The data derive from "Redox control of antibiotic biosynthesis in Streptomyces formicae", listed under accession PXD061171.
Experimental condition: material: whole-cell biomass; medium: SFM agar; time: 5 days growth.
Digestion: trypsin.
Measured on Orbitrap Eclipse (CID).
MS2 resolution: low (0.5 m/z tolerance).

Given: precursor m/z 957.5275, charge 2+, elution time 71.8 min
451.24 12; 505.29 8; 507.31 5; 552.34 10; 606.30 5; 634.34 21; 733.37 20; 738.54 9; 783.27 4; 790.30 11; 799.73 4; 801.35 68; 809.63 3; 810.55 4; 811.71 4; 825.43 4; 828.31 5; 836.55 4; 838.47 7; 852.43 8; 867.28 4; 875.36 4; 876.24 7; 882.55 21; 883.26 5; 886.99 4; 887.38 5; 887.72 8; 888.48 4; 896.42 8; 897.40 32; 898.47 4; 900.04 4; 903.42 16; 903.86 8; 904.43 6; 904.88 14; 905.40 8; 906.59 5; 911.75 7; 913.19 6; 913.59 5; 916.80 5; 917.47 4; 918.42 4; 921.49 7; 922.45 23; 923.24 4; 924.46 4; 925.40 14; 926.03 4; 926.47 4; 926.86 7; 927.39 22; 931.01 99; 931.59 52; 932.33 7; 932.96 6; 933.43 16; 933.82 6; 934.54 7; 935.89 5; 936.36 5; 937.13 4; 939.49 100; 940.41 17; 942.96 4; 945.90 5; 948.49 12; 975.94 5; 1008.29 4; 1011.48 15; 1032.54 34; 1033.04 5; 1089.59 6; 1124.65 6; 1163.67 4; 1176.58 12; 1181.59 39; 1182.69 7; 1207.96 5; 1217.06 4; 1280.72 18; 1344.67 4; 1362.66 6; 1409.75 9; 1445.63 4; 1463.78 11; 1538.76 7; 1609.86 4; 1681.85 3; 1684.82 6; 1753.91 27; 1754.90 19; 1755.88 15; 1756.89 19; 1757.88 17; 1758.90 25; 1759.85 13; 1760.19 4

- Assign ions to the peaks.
  451.24 [y1 +K(tmtpro)], 552.34 [y2 +T], 738.54 [y3 +W], 825.43 [y4 +S], 882.55 [y5 +G], 1011.48 [y6 +E], 1124.65 [y7 +L], 1181.59 [y8 +G], 1280.72 [y9 +V], 1409.75 [y10 +E], 1538.76 [y11 +E], 505.29 [b2 +(tmtpro)-AE], 634.34 [b3 +E], 733.37 [b4 +V], 790.30 [b5 +G], 903.42 [b6 +L], 1032.54 [b7 +E], 1089.59 [b8 +G], 1176.58 [b9 +S], 1362.66 [b10 +W], 1463.78 [b11 +T], 1163.67 [y8-H2O], 1344.67 [b10-H2O], 1445.63 [b11-H2O], 606.30 [a3], 948.49 [parent-H2O++], 1182.69 [y8 isotope]

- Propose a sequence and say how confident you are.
  (tmtpro)-AEEVGLEGSWTK(tmtpro) (confidence 99%)

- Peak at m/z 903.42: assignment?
  The ion b6 accounts for m/z 903.42: the first 6 residues (AEEVGL), charge 1+.

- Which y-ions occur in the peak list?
  y1, y2, y3, y4, y5, y6, y7, y8, y9, y10 and y11.

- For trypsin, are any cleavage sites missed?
  No missed cleavages.